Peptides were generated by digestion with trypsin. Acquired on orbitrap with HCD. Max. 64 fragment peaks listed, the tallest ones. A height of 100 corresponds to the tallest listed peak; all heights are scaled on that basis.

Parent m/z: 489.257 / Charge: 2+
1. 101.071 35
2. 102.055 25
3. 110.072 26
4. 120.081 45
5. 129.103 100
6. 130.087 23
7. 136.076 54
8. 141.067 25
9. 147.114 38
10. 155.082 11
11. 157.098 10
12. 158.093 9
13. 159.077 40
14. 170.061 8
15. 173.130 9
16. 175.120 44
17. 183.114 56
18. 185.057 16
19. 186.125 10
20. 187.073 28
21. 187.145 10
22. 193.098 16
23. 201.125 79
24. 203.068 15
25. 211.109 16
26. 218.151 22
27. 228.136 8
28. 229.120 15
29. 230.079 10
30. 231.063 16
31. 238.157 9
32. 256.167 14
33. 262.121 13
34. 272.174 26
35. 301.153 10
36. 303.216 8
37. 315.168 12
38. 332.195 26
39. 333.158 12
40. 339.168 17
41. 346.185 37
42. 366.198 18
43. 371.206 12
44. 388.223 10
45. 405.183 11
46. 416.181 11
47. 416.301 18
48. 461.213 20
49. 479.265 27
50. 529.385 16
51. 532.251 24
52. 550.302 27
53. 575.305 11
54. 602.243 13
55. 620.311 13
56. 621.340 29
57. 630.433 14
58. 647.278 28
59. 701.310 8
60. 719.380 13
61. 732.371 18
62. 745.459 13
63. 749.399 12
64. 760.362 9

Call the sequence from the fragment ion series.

The precursor sits at m/z 489.257 with charge 2+, so the neutral mass is 976.499 Da.

y fragments, read from the C-terminus, starting with one water and one proton (19.018):
y1 147.114: +128.096 = K
y2 218.151: +71.037 = A
y3 332.195: +114.044 = N
y4 479.265: +147.070 = F
y5 550.302: +71.037 = A
y6 621.340: +71.038 = A
y7 749.399: +128.059 = Q
Taking the last y ion from MH+ leaves 228.11 = perhaps D + L/I, or E + V, or M + P (order unknown)

Take a proton (1.007) as the start and read the b series from the N-terminus:
b2 229.120: +228.113 = perhaps D + L/I, or E + V, or M + P (order unknown)
b ion 760.362: +531.242 = residues not identified by this step
Last b -> MH+ - H2O (whole peptide): 199.13 = perhaps A + K (order unknown)

Reading, N- to C-terminus: <228.113>QAAFNAK (unresolved stretches are given as masses).

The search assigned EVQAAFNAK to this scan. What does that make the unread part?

228.113 Da is EV, whose residues add up to 228.111.
The peptide's calculated mass is 976.498 Da.

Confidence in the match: confident
Matched peaks: 147.114 = y1 | 218.151 = y2 | 332.195 = y3 | 479.265 = y4 | 550.302 = y5 | 621.340 = y6 | 749.399 = y7 | 229.120 = b2 | 760.362 = b7 | 129.103 = y1-18 | 130.087 = y1-17 | 315.168 = y3-17 | 732.371 = y7-17 | 211.109 = b2-18 | 339.168 = b3-18 | 102.055 = a1 | 201.125 = a2 | 333.158 = internal-AFN | 101.071 = imm. Q | 120.081 = imm. F